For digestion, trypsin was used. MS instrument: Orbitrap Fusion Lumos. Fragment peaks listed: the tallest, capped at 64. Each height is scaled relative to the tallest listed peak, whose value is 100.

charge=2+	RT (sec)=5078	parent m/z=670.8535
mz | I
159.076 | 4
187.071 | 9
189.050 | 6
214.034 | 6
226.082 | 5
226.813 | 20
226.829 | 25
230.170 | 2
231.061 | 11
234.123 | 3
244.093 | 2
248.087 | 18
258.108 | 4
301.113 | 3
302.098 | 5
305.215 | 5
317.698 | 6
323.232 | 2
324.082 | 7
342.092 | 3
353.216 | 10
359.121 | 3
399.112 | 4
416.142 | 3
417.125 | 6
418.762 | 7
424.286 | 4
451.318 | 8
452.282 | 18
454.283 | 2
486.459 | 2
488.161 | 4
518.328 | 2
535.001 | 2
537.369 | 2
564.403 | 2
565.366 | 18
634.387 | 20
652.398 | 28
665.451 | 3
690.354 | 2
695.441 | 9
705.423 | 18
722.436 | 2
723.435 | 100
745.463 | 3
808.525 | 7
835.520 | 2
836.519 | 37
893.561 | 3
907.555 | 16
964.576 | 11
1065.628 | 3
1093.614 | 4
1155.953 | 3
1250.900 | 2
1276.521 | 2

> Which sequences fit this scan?
[TMTpro]-FLSALAGEND
Chance of being right: 99%

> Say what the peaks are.
internal SA 159.076, internal GE 187.071, internal EN-H2O 226.082, y2-NH3 231.061, internal EN 244.093, y2 248.087, internal AGE 258.108, internal GEN 301.113, tag ion 305.215, y3-H2O 359.121, y4-H2O 416.142, y4-NH3 417.125, a1 424.286, b1 452.282, y5-NH3 488.161, a2 537.369, b2 565.366, b3-H2O 634.387, b3 652.398, a4 695.441, b4-H2O 705.423, b4 723.435, a5 808.525, b5 836.519, b6 907.555, b7 964.576, a8 1065.628, b8 1093.614

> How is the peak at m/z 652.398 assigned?
mz=652.398; ion=b3; description=the first 3 residues (FLS), charge 1+

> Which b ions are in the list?
b1, b2, b3, b4, b5, b6, b7 and b8.